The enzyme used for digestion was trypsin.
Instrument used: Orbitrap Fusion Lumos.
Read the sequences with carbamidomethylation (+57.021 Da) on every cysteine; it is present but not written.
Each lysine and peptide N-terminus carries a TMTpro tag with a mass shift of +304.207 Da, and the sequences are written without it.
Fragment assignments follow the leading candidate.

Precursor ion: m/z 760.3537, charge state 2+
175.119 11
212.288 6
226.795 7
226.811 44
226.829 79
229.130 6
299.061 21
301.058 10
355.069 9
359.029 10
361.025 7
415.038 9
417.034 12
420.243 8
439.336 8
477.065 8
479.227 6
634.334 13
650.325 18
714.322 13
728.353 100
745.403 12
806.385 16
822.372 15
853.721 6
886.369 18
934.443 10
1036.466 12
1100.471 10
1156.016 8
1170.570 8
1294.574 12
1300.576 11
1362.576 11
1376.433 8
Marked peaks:
y1: 175.119
y5: 714.322
y7: 886.369
y9: 1100.471
b1: 420.243
b3: 634.334
b5: 806.385
b6: 934.443
y5-CH4SO: 650.325
y7-CH4SO: 822.372
y9-CH4SO: 1036.466
prec-CH4SO²⁺: 728.353
Candidate peptides: {"DVDGDQTYM[Oxidation]R": "99%"}
Elemental formula: C56[13C]7H99N15[15N]2O24S
Theoretical neutral mass: 1518.6945 Da
Error: -1.1 ppm
Matched intensity: 44%
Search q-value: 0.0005
Precursor neutral mass: 1518.693 Da